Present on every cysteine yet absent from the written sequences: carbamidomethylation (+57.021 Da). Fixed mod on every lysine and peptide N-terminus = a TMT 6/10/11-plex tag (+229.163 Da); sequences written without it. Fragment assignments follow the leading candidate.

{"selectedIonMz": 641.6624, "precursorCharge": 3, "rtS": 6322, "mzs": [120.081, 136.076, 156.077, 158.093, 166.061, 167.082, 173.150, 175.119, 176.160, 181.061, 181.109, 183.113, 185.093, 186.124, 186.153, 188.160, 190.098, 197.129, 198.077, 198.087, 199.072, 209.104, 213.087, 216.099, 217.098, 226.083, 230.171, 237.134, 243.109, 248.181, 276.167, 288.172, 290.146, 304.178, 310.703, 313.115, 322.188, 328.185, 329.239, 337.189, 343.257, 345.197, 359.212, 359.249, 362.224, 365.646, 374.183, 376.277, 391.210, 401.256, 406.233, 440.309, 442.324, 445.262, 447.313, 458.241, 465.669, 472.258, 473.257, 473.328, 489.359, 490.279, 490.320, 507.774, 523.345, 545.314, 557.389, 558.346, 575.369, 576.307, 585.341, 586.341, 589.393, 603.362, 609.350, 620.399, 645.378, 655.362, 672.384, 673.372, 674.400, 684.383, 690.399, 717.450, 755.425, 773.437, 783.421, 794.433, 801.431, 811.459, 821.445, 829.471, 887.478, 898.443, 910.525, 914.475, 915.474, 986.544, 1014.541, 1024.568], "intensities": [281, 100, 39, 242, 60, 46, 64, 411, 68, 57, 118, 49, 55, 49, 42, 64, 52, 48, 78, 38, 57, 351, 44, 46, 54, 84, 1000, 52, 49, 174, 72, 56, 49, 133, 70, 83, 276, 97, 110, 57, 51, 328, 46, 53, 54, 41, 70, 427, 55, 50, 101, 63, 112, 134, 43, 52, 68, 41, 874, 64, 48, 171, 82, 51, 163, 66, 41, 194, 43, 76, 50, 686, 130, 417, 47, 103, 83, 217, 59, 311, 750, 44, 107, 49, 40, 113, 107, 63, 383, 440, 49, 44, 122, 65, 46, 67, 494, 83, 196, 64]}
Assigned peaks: 175.119 -> y1 +R, 322.188 -> y2 +F, 345.197 -> b1 +D, 473.257 -> b2 +Q, 586.341 -> b3 +L, 673.372 -> b4 +S, 801.431 -> b5 +Q, 915.474 -> b6 +N, 1014.541 -> b7 +V, 576.307 -> b8 2+ +H, 158.093 -> y1-NH3, 304.178 -> y2-H2O, 391.210 -> y3-H3PO4, 490.279 -> y4-H3PO4, 603.362 -> y5-H3PO4, 674.400 -> y6-H3PO4, 811.459 -> y7-H3PO4, 406.233 -> y7-H3PO4 2+, 910.525 -> y8-H3PO4, 1024.568 -> y9-H3PO4, 655.362 -> b4-H2O, 783.421 -> b5-H2O, 898.443 -> b6-NH3, 445.262 -> a2, 558.346 -> a3, 645.378 -> a4, 773.437 -> a5, 887.478 -> a6, 986.544 -> a7, 181.109 -> int HA-CO, 198.087 -> int SQ-H2O, 209.104 -> int HA, 216.099 -> int SQ, 237.134 -> int VH, 243.109 -> int QN, 120.081 -> F immonium, 230.171 -> cleaved tag
First choice: DQLSQNVHALVS[Phospho]FR, probability 99%
PTMs: phosphorylation on S12; Elemental formula: C78[13C]4H133N23[15N]O27P; Error: +2.1 ppm; Backbone bonds with an ion: 10 of 13; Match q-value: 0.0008; Source protein: SH2 domain-containing protein 5 (Sh2d5, Q8JZW5); Protein's organism: Mus musculus; Observed mass: 1921.965 Da

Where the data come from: The sample was taken from Mus musculus. Sample details: material: cultured cortical neurons; time: 14-15 days in vitro; medium: Basal Medium Eagle with B-27, FBS, glucose, L-glutamine; extract: phosphopeptide enrichment; mixed conditions: control vector (channels 126-128C) and Slk knockdown shRNA (channels 129N-131). The protein sample was treated with trypsin for digestion. The fragmentation method was HCD, and the measurements were made on Q Exactive.